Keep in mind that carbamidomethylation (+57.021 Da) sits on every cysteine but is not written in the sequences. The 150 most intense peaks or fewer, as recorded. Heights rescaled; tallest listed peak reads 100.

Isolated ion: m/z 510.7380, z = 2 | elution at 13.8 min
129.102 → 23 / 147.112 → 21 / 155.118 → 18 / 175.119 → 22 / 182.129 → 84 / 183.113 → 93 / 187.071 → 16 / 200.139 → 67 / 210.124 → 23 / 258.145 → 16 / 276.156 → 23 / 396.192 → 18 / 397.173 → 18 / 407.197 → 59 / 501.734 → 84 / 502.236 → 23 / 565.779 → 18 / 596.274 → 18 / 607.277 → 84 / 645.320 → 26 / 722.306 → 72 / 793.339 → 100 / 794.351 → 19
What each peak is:
* 129.102 = y_1-H2O
* 147.112 = y_1
* 187.071 = internal AD
* 200.139 = a_2
* 210.124 = b_2-H2O
* 258.145 = y_2-H2O
* 276.156 = y_2
* 396.192 = b_4-H2O
* 397.173 = y_7++
* 407.197 = y_3
* 501.734 = prec-H2O++
* 502.236 = prec-H2O++ iso1
* 596.274 = b_6-H2O
* 607.277 = y_5
* 722.306 = y_6
* 793.339 = y_7
Putative peptide: QVADAEMEK
Confidence: 0.99
Not ruled out: none
Modified residues: none; Chemical formula: C41H69N11O17S; Calculated mass: 1019.4594 Da; Precursor error: +2.0 ppm; Bond coverage: 6 of 8; Protein: Plectin (PLEC, A0A8I3N0L9); Residues: 2240-2248; Taxon: Canis lupus; Observed mass: 1019.461 Da

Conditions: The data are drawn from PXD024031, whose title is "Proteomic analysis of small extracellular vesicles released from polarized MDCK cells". The sample analysed here came from Canis lupus familiaris. Serum-free media cleared by stepwise centrifugation and 0.22 µm filtration; sEVs pelleted by ultracentrifugation (P100); TCA precipitation; DTT/iodoacetic acid; trypsin; SCX and C18 tip cleanup; EASY-nLC 1200 with Q Exactive Plus, data-dependent MS/MS. Proteolysis was carried out with trypsin.